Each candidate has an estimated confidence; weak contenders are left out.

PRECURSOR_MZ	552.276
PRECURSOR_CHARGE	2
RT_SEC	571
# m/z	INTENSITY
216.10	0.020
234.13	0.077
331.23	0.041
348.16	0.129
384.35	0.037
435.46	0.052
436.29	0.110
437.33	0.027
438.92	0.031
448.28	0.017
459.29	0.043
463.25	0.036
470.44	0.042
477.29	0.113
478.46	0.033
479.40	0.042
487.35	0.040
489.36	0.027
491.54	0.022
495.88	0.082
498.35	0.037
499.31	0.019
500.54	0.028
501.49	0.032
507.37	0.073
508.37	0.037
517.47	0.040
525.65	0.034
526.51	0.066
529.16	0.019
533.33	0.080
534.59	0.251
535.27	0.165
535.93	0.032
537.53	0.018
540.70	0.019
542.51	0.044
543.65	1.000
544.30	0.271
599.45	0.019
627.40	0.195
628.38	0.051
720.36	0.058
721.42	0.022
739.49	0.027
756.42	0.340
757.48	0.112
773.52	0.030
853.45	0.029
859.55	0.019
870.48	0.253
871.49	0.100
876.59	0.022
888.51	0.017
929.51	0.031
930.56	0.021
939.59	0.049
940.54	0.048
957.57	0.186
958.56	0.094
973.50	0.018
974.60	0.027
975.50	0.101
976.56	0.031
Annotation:
| m/z | ion |
|---|---|
| 543.65 | prec-H2O^2+ |
| 756.42 | b6 |
| 870.48 | b7 |
| 627.40 | b5 |
| 957.57 | b8 |
| 348.16 | y3 |
| 477.29 | y4 |
| 757.48 | b6 M+1 |
| 871.49 | b7 M+1 |
| 958.56 | b8 M+1 |
| 495.88 | y8^2+ |
| 234.13 | y2 |
| 720.36 | y6 |
| 628.38 | b5 M+1 |
| 459.29 | y4-H2O |
| 331.23 | y3-NH3 |
| 498.35 | b4 |
| 384.35 | b3 |
| 478.46 | y4 M+1 |
| 929.51 | a8 |
| 853.45 | b7-NH3 |
| 739.49 | b6-NH3 |
| 721.42 | y6 M+1 |
| 876.59 | y7 |
Likeliest peptide: LNRNEENSK
Certainty: very high, 99%
Also possible: n/a
Modifications: none
Elemental formula: C43H74N16O18
Matched intensity: 60%
From protein: Tellurite associated resistance protein (CD630_16390, Q186J3)
Location: 88-96
Residues the ladder does not order: none

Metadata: The sample originates from Clostridioides difficile 630. Cytosolic protein from sonicated cells, 14N sample mixed 1:1 with 15N heavy standard, SDS-PAGE with 10 gel slices, in-gel trypsin digestion, iRT peptides; nanoLC C18 80 min gradient, LTQ Orbitrap Velos Pro, top-20 DDA. Experimental condition: strain: 630Δerm; material: cells; extract: cytosolic protein fraction; medium: brain heart infusion (BHI) complex medium; time: late exponential phase; internal standard: 15N-labelled cells grown on 15N-CDCM. Digestion was done with trypsin. Spectra were acquired by CID fragmentation; the instrument was LTQ Orbitrap Velos. Fragments were measured at unit resolution, so match them within 0.5 m/z.